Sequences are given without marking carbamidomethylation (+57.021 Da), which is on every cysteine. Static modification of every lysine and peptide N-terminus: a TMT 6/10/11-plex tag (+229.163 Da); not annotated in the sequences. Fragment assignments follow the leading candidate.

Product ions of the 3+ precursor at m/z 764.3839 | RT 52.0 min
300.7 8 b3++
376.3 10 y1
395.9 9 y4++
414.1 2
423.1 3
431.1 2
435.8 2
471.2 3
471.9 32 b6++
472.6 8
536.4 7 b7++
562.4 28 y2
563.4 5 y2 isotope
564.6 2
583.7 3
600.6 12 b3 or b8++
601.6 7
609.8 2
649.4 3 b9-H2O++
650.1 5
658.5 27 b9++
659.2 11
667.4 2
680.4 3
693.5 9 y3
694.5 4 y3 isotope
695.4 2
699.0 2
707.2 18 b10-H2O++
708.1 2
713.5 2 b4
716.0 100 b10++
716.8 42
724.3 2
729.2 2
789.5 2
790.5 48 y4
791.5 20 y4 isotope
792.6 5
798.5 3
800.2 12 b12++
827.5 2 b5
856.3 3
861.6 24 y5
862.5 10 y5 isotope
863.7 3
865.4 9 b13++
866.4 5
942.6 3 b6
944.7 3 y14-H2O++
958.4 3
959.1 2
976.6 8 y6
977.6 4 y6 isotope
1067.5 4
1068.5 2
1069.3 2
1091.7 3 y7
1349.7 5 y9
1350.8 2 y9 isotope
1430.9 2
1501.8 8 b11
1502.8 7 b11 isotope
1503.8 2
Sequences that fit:
* RVDINDEEDDAPMWK: confident
Mods: only the fixed ones
Elemental formula: C93[13C]8H157N23[15N]2O33S
Calculated mass: 2290.1305 Da
Mass error: -0.3 ppm
Share of listed intensity explained: 76%
Backbone bonds with an ion: 12 of 14
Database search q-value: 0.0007

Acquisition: The sample is from Pelagomonas calceolata. Experimental condition: strain: CCMP1756; material: cells; medium: Aquil synthetic seawater; mixed conditions: iron replete, deplete and resupply at high and low light, day and night, plus pooled reference; fraction: 3. The digest was prepared with trypsin. These are CID spectra acquired on LTQ Orbitrap Velos. Fragment masses are of low resolution, good to about 0.5 m/z.